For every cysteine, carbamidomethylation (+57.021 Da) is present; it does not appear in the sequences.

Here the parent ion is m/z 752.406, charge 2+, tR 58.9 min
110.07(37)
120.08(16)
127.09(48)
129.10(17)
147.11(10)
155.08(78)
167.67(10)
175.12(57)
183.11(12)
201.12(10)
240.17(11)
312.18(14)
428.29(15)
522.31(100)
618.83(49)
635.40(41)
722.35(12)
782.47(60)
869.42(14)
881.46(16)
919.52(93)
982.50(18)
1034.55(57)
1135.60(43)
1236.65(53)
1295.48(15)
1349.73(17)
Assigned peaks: y1 (175.12), y2 (312.18), y4 (522.31), y5 (635.40), y6 (782.47), y7 (919.52), y8 (1034.55), y9 (1135.60), y10 (1236.65), y10²⁺ (618.83), y11 (1349.73), b2 (155.08), b7 (722.35), b8 (869.42), b9 (982.50), a2 (127.09), a3 (240.17), immonium H (110.07), immonium F (120.08)
Ranked matches:
#1 GPITTDHFLPIHR 99%
Modifications: none
Molecular formula: C69H106N20O18
Calculated monoisotopic mass: 1502.7994 Da
Explained intensity: 89%
Backbone bonds with an ion: 10 of 12
Protein: ATP synthase subunit beta (A0A3Q7FVP3)
Residues: 199-211
Taxon: Solanum lycopersicum
Residues the ladder does not order: G1-P2, P10-I11

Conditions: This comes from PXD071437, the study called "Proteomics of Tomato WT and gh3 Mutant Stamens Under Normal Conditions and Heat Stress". The sample was taken from Solanum lycopersicum. Stamens ground, lysed in SDT buffer, FASP tryptic digestion, nano-UPLC coupled to Q Exactive Plus orbitrap mass spectrometer. Sample conditions: strain: Micro-Tom; material: stamens from 10 mm floral buds. Digestion enzyme: trypsin.